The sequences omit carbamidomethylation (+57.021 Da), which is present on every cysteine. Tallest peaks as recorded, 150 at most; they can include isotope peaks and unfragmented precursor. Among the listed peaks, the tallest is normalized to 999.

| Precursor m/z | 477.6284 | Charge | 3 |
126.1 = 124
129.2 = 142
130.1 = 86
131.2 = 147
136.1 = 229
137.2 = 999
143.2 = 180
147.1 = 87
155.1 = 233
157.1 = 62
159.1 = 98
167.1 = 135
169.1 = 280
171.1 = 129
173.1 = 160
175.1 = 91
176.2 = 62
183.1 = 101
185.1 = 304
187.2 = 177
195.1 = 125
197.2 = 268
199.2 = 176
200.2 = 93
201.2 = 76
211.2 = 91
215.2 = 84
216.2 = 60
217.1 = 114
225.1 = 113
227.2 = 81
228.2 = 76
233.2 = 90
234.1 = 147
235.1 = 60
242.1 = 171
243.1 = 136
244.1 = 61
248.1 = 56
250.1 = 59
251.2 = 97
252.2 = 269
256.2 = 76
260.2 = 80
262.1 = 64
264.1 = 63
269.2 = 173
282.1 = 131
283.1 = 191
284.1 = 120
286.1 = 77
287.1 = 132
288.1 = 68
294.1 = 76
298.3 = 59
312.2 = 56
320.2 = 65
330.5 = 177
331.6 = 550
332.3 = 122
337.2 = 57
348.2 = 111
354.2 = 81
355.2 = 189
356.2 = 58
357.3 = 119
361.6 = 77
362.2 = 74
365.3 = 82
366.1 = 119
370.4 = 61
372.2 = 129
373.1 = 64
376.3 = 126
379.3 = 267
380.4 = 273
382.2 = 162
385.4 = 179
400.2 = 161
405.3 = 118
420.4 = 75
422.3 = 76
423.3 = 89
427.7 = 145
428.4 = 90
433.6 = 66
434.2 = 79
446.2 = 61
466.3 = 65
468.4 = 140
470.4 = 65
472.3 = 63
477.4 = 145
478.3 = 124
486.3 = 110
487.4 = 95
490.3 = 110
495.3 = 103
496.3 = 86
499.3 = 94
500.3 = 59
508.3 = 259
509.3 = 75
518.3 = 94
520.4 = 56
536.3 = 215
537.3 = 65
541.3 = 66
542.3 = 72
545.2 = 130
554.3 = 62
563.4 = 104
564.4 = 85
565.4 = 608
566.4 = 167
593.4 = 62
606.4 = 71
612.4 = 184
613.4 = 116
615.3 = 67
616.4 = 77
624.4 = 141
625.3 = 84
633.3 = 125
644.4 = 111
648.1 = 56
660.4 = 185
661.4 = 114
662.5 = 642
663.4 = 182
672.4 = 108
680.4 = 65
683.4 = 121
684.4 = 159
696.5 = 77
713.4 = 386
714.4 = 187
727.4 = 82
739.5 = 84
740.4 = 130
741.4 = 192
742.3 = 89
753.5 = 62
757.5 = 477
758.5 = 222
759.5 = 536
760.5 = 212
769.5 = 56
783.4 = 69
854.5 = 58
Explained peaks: 185.1 = y1 +R[Label:13C(6)15N(4)], 242.1 = y2 +G, 355.2 = y3 +I, 468.4 = y4 +I, 565.4 = y5 +P, 662.5 = y6 +P, 331.6 = y6^2, 759.5 = y7 +P, 380.4 = y7^2, 251.2 = b3 +K[Label:13C(6)15N(2)]GG, 366.1 = b4 +D, 423.3 = b5 +G, 536.3 = b6 +I, 672.4 = b7 +K[Label:13C(6)15N(2)], 769.5 = b8 +P, 385.4 = b8^2, 167.1 = y1-H2O, 233.2 = b3-H2O, 234.1 = b3-NH3, 348.2 = b4-H2O, 405.3 = b5-H2O, 518.3 = b6-H2O, 225.1 = y2-NH3 or b7^3, 356.2 = y3+i, 537.3 = b6+i, 566.4 = y5+i, 663.4 = y6+i, 760.5 = y7+i
Suggested sequence: K[Label:13C(6)15N(2)]GGDGIK[Label:13C(6)15N(2)]PPPIIGR[Label:13C(6)15N(4)] [near certain]
Formula: C45[13C]18H109N11[15N]8O17
Calculated mass: 1429.8616 Da
Explained intensity: 28%
Taxon: Homo sapiens
Residues whose order the peaks leave open: K1-G3

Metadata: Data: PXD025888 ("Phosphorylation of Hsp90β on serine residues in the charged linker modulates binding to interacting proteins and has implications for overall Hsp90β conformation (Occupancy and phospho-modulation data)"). Sample source (organism): Homo sapiens. Data were collected on Orbitrap Fusion. MS2 resolution: low (0.5 m/z tolerance).